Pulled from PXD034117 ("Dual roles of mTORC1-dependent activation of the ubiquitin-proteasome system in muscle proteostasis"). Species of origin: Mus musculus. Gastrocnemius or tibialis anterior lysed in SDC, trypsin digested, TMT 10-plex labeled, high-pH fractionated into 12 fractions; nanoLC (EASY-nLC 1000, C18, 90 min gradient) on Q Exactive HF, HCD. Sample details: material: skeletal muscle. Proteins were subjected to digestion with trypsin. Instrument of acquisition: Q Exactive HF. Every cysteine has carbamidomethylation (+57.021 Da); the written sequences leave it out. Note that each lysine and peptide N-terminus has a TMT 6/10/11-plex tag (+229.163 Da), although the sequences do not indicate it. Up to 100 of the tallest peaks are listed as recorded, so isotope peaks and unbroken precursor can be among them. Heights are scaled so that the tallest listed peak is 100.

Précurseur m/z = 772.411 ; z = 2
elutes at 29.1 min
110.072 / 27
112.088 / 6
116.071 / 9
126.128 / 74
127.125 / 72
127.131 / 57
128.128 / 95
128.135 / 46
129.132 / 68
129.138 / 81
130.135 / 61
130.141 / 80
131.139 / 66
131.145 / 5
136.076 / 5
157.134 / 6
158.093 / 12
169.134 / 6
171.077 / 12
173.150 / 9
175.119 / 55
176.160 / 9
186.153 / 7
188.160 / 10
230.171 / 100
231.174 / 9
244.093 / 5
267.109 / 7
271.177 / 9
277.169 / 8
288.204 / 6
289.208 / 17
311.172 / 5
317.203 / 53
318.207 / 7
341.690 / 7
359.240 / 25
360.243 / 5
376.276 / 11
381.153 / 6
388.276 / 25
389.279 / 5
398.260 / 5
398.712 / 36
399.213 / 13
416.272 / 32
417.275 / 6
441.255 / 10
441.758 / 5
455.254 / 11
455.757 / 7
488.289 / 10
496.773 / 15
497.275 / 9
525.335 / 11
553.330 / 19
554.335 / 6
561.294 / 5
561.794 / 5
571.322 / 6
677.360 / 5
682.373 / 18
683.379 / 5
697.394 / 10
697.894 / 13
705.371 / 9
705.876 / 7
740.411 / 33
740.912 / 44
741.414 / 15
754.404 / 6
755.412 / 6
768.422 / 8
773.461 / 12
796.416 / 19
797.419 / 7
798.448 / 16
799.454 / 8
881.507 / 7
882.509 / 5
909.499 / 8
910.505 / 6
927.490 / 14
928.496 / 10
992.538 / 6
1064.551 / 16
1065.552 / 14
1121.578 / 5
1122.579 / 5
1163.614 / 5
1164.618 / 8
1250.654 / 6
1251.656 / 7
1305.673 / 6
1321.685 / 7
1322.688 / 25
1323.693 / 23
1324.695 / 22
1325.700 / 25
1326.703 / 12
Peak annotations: 110.072 (immonium H) | 112.088 (immonium R-NH3) | 126.128 (tag reporter) | 127.125 (tag reporter) | 127.131 (tag reporter) | 128.128 (tag reporter) | 128.135 (tag reporter) | 129.132 (tag reporter) | 129.138 (tag reporter) | 130.135 (tag reporter) | 130.141 (tag reporter) | 131.139 (tag reporter) | 131.145 (tag reporter) | 158.093 (y1-NH3) | 175.119 (y1) | 230.171 (whole tag) | 231.174 (whole tag+i) | 271.177 (y2-NH3) | 288.204 (y2) | 289.208 (a1) | 317.203 (b1) | 318.207 (b1+i) | 359.240 (y3) | 360.243 (y3+i) | 381.153 (internal-HEN) | 388.276 (a2) | 389.279 (a2+i) | 398.260 (b2-H2O) | 398.712 (b5(2+)) | 399.213 (b5(2+)+i) | 416.272 (b2) | 417.275 (b2+i) | 455.254 (b6(2+)) | 455.757 (b6(2+)+i) | 488.289 (y4) | 525.335 (a3) | 553.330 (b3) | 554.335 (b3+i) | 571.322 (y5-CH4SO) | 682.373 (b4) | 683.379 (b4+i) | 740.411 (precursor-CH4SO(2+)) | 740.912 (precursor-CH4SO(2+)+i) | 741.414 (precursor-CH4SO(2+)+2i) | 768.422 (a5) | 796.416 (b5) | 797.419 (b5+i) | 798.448 (y7-CH4SO) | 799.454 (y7-CH4SO+i) | 881.507 (a6) | 882.509 (a6+i) | 909.499 (b6) | 910.505 (b6+i) | 927.490 (y8-CH4SO) | 928.496 (y8-CH4SO+i) | 992.538 (b7-CH4SO) | 1064.551 (y9-CH4SO) | 1065.552 (y9-CH4SO+i) | 1121.578 (b8-CH4SO) | 1122.579 (b8-CH4SO+i) | 1163.614 (y10-CH4SO)
Possible peptides:
#1 SVHENLM[+15.9949]EAIR 0.99
Formula: C62[13C]4H111N18[15N]O21S
Theoretical neutral mass: 1542.8027 Da
Intensity explained: 80%
Protein's organism: Mus musculus
Neutral mass: 1542.807 Da